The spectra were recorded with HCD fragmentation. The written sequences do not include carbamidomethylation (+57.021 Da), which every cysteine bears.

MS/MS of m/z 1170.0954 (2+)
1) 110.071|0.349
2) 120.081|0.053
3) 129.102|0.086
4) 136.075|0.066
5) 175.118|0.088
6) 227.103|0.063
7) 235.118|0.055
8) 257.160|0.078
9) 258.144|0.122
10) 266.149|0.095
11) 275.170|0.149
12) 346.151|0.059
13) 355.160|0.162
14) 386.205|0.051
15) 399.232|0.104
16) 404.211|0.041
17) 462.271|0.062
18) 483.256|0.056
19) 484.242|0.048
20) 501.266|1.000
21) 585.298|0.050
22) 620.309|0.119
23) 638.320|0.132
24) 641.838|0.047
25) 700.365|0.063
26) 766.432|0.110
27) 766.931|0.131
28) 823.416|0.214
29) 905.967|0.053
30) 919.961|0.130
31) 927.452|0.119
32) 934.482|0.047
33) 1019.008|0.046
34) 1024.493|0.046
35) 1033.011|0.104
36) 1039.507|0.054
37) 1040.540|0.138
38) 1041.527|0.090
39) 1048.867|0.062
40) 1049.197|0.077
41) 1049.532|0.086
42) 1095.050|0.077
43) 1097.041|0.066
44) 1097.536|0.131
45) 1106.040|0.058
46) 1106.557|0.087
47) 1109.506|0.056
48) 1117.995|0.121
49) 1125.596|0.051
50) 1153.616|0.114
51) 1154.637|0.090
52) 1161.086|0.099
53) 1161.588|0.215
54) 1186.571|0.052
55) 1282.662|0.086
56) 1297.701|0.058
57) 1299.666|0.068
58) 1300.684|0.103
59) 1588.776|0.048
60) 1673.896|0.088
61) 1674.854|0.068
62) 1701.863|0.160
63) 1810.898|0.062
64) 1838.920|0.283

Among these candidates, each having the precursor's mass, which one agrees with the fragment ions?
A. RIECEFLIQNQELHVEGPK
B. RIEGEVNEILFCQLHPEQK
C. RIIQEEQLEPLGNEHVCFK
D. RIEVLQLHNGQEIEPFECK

Pick B, RIEGEVNEILFCQLHPEQK. Count the b and y ions that match: 3 for A, 19 for B, 1 for C and 2 for D.

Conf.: 99%
Peak identities: Imm-H at 110.071 | Imm-F at 120.081 | y1-H2O at 129.102 | PE internal at 227.103 | HP internal at 235.118 | y2-H2O at 257.160 | y2-NH3 at 258.144 | y2 at 275.170 | PEQ internal at 355.160 | y3-H2O at 386.205 | b3 at 399.232 | y3 at 404.211 | y4-H2O at 483.256 | y4-NH3 at 484.242 | y4 at 501.266 | b5 at 585.298 | y5-H2O at 620.309 | y5 at 638.320 | b11-H2O^2 at 641.838 | b15^2 at 919.961 | b8 at 927.452 | b17-NH3^2 at 1024.493 | b17^2 at 1033.011 | y8 at 1039.507 | b9 at 1040.540 | b18^2 at 1097.041 | b18^2 isotope at 1097.536 | b10 at 1153.616 | prec-H2O^2 at 1161.086 | prec-NH3^2 at 1161.588 | y9 at 1186.571 | b11-H2O at 1282.662 | y10 at 1299.666 | b11 at 1300.684 | b13 at 1588.776 | b14 at 1701.863 | b15 at 1838.920